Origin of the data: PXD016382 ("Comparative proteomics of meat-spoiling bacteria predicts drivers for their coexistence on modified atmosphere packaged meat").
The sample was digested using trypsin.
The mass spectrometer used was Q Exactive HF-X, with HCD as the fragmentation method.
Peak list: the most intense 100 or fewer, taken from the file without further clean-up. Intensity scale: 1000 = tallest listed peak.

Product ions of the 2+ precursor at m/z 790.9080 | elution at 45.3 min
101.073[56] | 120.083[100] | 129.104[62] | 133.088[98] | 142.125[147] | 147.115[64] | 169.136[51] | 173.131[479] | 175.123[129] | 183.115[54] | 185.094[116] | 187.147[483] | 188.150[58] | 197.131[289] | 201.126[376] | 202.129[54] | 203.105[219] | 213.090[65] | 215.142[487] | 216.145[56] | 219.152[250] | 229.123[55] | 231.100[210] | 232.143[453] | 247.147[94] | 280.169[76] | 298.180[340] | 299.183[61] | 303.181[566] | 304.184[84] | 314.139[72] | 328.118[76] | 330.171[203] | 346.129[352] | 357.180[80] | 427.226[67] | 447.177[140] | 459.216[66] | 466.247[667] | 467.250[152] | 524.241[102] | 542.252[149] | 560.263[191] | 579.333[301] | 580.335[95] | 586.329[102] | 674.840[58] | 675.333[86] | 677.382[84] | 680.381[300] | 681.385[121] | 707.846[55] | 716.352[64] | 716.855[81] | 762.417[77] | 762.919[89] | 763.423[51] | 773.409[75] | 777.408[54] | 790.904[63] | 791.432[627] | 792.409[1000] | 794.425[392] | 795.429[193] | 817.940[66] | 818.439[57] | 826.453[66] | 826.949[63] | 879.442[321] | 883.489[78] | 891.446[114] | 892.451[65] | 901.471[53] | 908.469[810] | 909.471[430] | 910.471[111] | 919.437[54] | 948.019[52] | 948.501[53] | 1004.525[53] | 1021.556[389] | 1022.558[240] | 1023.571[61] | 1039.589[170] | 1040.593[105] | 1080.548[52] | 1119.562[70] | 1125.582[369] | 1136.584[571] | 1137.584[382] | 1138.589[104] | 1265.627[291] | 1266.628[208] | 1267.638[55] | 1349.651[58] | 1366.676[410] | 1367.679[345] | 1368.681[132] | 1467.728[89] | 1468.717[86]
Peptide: ITTEDLNNTLYAGR
Assignment confidence: 0.99
Modified residues: none
Molecular formula: C67H109N19O25
Calculated mass: 1579.7842 Da
Precursor error: +10.9 ppm
Cleavages seen: 13 of 13
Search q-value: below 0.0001
Source protein: Glutamate--cysteine ligase (KII88_04925, A0AB35FZD6)
Observed mass: 1579.801 Da
Assigned peaks: 175.123 is y1 | 185.094 is internal TT-H2O | 187.147 is a2 | 188.150 is a2 M+1 | 197.131 is b2-H2O | 201.126 is internal DL-CO | 202.129 is internal DL-CO M+1 | 203.105 is internal TT | 213.090 is internal TE-H2O | 215.142 is b2 | 216.145 is b2 M+1 | 229.123 is internal DL | 231.100 is internal TE | 232.143 is y2 | 298.180 is b3-H2O | 299.183 is b3-H2O M+1 | 303.181 is y3 | 304.184 is y3 M+1 | 328.118 is internal TED-H2O | 346.129 is internal TED | 427.226 is b4-H2O | 447.177 is internal TTED | 459.216 is internal TEDL | 466.247 is y4 | 467.250 is y4 M+1 | 542.252 is b5-H2O | 560.263 is b5 | 579.333 is y5 | 580.335 is y5 M+1 | 674.840 is y12-H2O^2 | 675.333 is y12-NH3^2 | 680.381 is y6 | 681.385 is y6 M+1 | 790.904 is prec^2 | 794.425 is y7 | 795.429 is y7 M+1 | 891.446 is y8-NH3 | 892.451 is y8-NH3 M+1 | 908.469 is y8 | 909.471 is y8 M+1 | 910.471 is y8 M+2 | 1004.525 is y9-NH3 | 1021.556 is y9 | 1022.558 is y9 M+1 | 1023.571 is y9 M+2 | 1119.562 is y10-NH3 | 1136.584 is y10 | 1137.584 is y10 M+1 | 1138.589 is y10 M+2 | 1265.627 is y11 | 1266.628 is y11 M+1 | 1267.638 is y11 M+2 | 1366.676 is y12 | 1367.679 is y12 M+1 | 1368.681 is y12 M+2 | 1467.728 is y13